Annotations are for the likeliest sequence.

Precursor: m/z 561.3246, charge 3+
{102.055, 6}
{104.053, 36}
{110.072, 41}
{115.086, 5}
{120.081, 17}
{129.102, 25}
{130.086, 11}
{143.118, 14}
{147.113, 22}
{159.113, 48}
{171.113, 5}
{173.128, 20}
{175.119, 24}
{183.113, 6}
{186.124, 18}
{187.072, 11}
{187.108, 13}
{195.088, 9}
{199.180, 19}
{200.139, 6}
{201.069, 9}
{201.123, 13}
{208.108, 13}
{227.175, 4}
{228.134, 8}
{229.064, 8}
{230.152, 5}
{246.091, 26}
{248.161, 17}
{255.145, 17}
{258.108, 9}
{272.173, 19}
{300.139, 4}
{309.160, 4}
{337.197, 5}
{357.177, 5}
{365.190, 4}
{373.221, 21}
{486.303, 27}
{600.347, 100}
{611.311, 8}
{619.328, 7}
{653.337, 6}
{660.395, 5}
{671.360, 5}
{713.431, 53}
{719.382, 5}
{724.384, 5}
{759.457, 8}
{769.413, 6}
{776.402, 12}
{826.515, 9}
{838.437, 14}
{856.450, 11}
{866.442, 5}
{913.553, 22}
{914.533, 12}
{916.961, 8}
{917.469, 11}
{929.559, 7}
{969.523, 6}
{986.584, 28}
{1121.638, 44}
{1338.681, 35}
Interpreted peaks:
  600.347 y(5)
  713.431 y(6)
  486.303 y(4)
  175.119 y(1)
  913.553 y(8)
  373.221 y(3)
  272.173 y(2)
  186.124 b(2)
  255.145 y(2)-17
  838.437 b(9)-18
  856.450 b(9)
  826.515 y(7)
  258.108 GEA internal
  969.523 b(10)
  653.337 b(7)-17
  769.413 b(8)
  102.055 E immonium
  357.177 VGEA internal
Shortlist: {"GKQVGEAVSILNLTPR": "99%"}
Mods: none
Chemical formula: C73H128N22O23
Calculated mass: 1680.9523 Da
Matched intensity: 37%
Protein match: Large ribosomal subunit protein uL22 (rplV, P42060)
Species: Bacillus subtilis
Neutral mass: 1680.952 Da
Order not fixed by the main ion series: G1-K2, Q3-V8

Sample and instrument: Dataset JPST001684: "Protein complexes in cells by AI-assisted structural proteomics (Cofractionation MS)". The material is from Bacillus subtilis subsp. subtilis str. 168. Experimental condition: strain: 168. Protease: trypsin. Run on Q Exactive.